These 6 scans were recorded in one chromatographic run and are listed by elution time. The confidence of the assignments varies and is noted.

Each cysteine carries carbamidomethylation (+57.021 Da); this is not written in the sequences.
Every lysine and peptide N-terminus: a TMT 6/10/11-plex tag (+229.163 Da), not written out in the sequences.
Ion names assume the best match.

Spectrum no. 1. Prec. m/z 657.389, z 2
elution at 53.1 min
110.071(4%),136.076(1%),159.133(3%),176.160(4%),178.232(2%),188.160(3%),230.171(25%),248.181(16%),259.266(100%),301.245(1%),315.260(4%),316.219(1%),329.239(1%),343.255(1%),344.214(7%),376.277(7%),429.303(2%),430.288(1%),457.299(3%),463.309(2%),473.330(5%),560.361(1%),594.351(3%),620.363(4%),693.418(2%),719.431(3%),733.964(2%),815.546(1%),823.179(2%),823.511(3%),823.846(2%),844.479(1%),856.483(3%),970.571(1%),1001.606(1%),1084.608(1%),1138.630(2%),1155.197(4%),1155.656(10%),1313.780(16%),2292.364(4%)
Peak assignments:
136.076: immonium Y
230.171: cleaved tag
316.219: a1
344.214: b1
376.277: y1
429.303: a2
457.299: b2
463.309: y2
594.351: y3
620.363: b3
693.418: y4
719.431: b4
856.483: y5
Matches:
1. NIYVMSK picked at isotope +1 - 90%
Modifications: only the fixed ones
Explained intensity: 24%

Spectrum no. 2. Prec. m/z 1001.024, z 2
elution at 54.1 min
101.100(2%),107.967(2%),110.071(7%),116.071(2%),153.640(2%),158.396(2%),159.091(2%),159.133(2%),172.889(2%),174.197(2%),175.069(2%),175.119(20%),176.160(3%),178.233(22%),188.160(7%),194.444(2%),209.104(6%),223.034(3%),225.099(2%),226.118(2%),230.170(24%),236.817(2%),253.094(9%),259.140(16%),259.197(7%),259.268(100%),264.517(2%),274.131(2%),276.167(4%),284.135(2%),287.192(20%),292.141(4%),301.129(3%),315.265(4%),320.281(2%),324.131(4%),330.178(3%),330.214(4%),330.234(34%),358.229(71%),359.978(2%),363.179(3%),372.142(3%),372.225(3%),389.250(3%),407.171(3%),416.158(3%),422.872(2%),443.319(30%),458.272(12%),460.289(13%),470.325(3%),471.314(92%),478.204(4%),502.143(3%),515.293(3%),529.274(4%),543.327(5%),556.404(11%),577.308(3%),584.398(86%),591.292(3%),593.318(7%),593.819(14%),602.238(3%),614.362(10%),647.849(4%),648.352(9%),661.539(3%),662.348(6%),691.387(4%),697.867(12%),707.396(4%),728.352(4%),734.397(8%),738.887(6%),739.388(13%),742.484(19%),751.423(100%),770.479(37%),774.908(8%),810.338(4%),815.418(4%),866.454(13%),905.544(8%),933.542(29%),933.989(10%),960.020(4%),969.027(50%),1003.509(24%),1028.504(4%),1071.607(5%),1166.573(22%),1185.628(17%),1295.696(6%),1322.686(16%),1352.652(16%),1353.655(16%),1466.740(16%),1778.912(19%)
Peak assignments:
110.071: immonium H
159.091: immonium W
175.119: y1
209.104: HA internal
225.099: HD-CO internal
230.170: cleaved tag
253.094: HD internal
259.140: y2-NH3
259.197: a1
276.167: y2
287.192: b1
301.129: YH internal
324.131: DHA internal
330.234: a2
358.229: b2
372.225: y3-NH3
389.250: y3
416.158: YHD internal
443.319: a3
460.289: y4
471.314: b3
543.327: y5-CH4SO
556.404: a4
584.398: b4
593.318: b8^2+
593.819: b8^2+ isotope
602.238: WYHD internal
614.362: y6-CH4SO
742.484: a5
751.423: y7-CH4SO
770.479: b5
815.418: y7
866.454: y8-CH4SO
905.544: a6
933.542: b6
1003.509: y9-CH4SO
1166.573: y10-CH4SO
1185.628: b8
1322.686: b9
1352.652: y11-CH4SO
1353.655: y11-CH4SO isotope
Matches:
1. GAILWYHDHAM[Oxidation]ALTR picked at isotope +1 - 99%
Modifications: oxidation on M11
Explained intensity: 66%

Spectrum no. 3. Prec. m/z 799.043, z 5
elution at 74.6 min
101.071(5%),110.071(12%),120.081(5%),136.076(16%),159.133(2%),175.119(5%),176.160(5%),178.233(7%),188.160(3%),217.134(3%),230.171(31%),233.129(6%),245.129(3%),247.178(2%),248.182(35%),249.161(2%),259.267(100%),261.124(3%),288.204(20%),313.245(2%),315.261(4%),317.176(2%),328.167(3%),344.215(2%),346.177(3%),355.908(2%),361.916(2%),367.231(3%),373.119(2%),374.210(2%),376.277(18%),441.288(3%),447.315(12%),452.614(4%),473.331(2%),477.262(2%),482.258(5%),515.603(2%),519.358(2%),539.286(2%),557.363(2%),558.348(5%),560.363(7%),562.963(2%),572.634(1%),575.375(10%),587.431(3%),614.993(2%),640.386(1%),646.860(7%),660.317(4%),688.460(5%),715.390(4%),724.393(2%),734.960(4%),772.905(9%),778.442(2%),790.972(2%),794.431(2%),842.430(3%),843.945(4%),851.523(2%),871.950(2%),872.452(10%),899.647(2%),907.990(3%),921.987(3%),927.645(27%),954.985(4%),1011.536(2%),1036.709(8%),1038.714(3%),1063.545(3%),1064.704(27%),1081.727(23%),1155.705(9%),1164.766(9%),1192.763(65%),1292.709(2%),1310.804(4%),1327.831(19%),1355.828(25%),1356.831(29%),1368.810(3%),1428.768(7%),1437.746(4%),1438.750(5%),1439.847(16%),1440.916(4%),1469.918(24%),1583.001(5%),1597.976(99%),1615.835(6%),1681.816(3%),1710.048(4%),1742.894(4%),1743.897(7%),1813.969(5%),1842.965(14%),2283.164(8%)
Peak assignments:
101.071: immonium Q
110.071: immonium H
136.076: immonium Y
175.119: y1
230.171: cleaved tag
288.204: y2
373.119: PCD internal
374.210: PYL internal
452.614: b7^3+
587.431: b1
660.317: y5
734.960: b8^2+
899.647: a4
927.645: b4
1036.709: a5
1064.704: b5
1155.705: b15^2+
1164.766: a6
1192.763: b6
1327.831: a7
1355.828: b7
1356.831: b7 isotope
1437.746: y9
1438.750: y9 isotope
1681.816: y11
1710.048: b10
Matches:
1. KVLQHQYLLQPYLNIQ[Deamidated]DKEQYPCDIR - 45%
2. KVLQHQYLLQPYLNIQDKEQYPCDIR picked at isotope +1 - 35%
3. KVLQHQYLLQPYLNIQDKEQ[Deamidated]YPCDIR - 10%

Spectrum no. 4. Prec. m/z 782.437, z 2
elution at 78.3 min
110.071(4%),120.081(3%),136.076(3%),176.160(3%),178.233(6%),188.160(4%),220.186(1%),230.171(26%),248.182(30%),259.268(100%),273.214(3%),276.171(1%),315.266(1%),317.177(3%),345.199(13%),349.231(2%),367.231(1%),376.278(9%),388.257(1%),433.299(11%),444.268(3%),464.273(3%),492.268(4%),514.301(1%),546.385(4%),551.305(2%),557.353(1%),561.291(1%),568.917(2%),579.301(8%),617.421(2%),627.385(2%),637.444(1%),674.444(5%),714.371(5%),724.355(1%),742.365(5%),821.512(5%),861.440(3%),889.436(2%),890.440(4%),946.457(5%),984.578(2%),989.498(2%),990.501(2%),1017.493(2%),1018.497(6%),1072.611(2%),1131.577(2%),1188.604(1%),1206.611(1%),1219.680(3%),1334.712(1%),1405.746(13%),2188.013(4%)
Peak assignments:
120.081: immonium F
136.076: immonium Y
230.171: cleaved tag
345.199: b1
376.278: y1
433.299: y2
464.273: a2
492.268: b2
546.385: y3
551.305: a3
561.291: b3-H2O
579.301: b3
617.421: y4
674.444: y5
714.371: a4
724.355: b4-H2O
742.365: b4
821.512: y6
861.440: a5
889.436: b5
890.440: b5 isotope
946.457: b6
984.578: y7
989.498: a7
990.501: a7 isotope
1017.493: b7
1018.497: b7 isotope
Matches:
1. DFSYFGALGK picked at isotope +1 - 99%
Modifications: only the fixed ones
Explained intensity: 41%

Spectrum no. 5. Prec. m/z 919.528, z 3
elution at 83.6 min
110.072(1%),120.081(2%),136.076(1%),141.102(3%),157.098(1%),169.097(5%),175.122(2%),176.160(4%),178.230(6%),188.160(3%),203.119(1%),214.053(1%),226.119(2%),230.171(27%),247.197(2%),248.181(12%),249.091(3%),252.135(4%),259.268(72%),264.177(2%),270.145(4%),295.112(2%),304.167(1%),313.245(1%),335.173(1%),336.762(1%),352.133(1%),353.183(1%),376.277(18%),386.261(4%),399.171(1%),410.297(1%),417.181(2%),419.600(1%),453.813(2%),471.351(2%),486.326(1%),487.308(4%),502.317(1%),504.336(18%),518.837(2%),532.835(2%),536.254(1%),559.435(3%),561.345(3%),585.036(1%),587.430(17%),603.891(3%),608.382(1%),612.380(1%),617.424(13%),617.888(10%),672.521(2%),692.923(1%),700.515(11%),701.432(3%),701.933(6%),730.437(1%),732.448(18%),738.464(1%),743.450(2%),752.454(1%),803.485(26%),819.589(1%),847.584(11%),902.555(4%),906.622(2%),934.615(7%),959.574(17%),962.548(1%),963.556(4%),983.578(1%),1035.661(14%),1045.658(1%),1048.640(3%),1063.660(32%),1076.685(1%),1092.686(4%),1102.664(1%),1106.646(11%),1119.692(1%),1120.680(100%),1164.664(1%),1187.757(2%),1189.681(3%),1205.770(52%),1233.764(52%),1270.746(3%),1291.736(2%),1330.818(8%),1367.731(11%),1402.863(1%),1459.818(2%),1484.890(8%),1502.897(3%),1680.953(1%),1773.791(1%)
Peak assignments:
120.081: immonium F
141.102: PA-CO internal
157.098: GV internal
169.097: PA internal
230.171: cleaved tag
249.091: TM[Oxidation] internal
252.135: PAT-H2O internal
270.145: PAT internal
295.112: M[Oxidation]F internal
304.167: FGV internal
352.133: M[Oxidation]FG internal
376.277: y1
417.181: PATM[Oxidation] internal
486.326: y2-H2O
487.308: y2-NH3
504.336: y2
559.435: a1
587.430: b1
608.382: b7-H2O^2+
617.424: y3
672.521: a2
692.923: b9-NH3^2+
700.515: b2
701.432: b9^2+
701.933: b9^2+ isotope
732.448: y4
803.485: y5
819.589: a3
847.584: b3
902.555: y6
906.622: a4
934.615: b4
959.574: y7
1035.661: a5
1045.658: b5-H2O
1063.660: b5
1092.686: a6
1102.664: b6-H2O
1106.646: y8
1120.680: b6
1189.681: y9-CH4SO
1205.770: a7
1233.764: b7
1330.818: b8
1484.890: b10-H2O
1502.897: b10
Matches:
1. KIFSEGLPATM[Oxidation]FGVADIQK picked at isotope +1 - 99%
Modifications: oxidation on M11
Explained intensity: 73%

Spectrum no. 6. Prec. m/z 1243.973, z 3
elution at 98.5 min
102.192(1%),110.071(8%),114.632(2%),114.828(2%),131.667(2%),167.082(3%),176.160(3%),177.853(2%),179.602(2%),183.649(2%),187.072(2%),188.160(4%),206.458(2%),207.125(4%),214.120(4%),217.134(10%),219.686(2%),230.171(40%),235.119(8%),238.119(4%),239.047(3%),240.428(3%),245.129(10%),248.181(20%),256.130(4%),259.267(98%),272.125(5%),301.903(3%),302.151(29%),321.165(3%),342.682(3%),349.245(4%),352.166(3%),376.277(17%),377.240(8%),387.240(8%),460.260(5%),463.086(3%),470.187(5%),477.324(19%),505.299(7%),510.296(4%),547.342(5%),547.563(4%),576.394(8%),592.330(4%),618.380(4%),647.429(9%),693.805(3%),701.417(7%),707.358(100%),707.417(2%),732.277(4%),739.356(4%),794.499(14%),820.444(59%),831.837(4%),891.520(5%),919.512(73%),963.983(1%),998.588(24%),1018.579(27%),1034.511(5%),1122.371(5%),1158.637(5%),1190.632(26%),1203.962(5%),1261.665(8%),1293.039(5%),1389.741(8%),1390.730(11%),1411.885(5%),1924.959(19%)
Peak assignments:
110.071: immonium H
187.072: DA internal
207.125: PH-CO internal
217.134: PF-CO internal
230.171: cleaved tag
235.119: PH internal
238.119: PSA-H2O internal
245.129: PF internal
256.130: PSA internal
272.125: VGD internal
302.151: PFG internal
349.245: a1
352.166: GFF internal
376.277: y1
377.240: b1
477.324: y2
505.299: b2
576.394: y3
592.330: b3
647.429: y4
707.358: b4
794.499: y5
820.444: b5
891.520: a6
919.512: b6
998.588: y7
1018.579: b7
1190.632: b9
1261.665: b10
1924.959: y16
Matches:
1. FQSDIVVGDAQPFGIPSAYGGPHCGFFAVTK picked at isotope +2 - 98%
Modifications: only the fixed ones
Explained intensity: 67%

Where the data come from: The sample comes from Bacillus subtilis PY79. Spores lysed in 8 M urea, reduced with TCEP, alkylated with chloroacetamide, digested with LysC and trypsin, C18 desalted, TMT10plex labelled, high-pH reversed-phase fractionated into 8 fractions; nano-UPLC C18 with Orbitrap Fusion Lumos HCD data-dependent acquisition. Conditions of this sample: strain: PY79; material: mature spores; extract: high pH reversed-phase peptide fraction; fraction: 7. Digestion: trypsin.